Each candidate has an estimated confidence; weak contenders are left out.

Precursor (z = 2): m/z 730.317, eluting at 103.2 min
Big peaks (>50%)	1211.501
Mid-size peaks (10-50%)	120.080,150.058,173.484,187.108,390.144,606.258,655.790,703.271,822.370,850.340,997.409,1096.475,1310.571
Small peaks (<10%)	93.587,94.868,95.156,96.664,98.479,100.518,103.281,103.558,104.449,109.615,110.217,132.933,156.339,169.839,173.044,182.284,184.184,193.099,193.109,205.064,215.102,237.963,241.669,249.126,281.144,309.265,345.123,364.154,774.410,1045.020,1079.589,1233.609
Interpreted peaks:
150.058	y1+ +M
249.126	y2+ +V
364.154	y3+ +D
390.144	b4+
703.271	b7+ +PSE
850.340	b8+ +F
997.409	b9+ +F
1096.475	b10+ +V
1211.501	b11+ +D
1310.571	b12+ +V
187.108	internal VD-CO
205.064	internal M[Oxidation]G
215.102	internal VD
120.080	Imm-F
Assignment: AM[Oxidation]GNPSEFFVDVM (99%)
Theoretical neutral mass: 1458.6159 Da | Matched intensity: 59% | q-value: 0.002 | Neutral mass: 1458.619 Da

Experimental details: Source species: Homo sapiens. Proteolytic digestion was not part of the sample preparation. The data come from Orbitrap Fusion.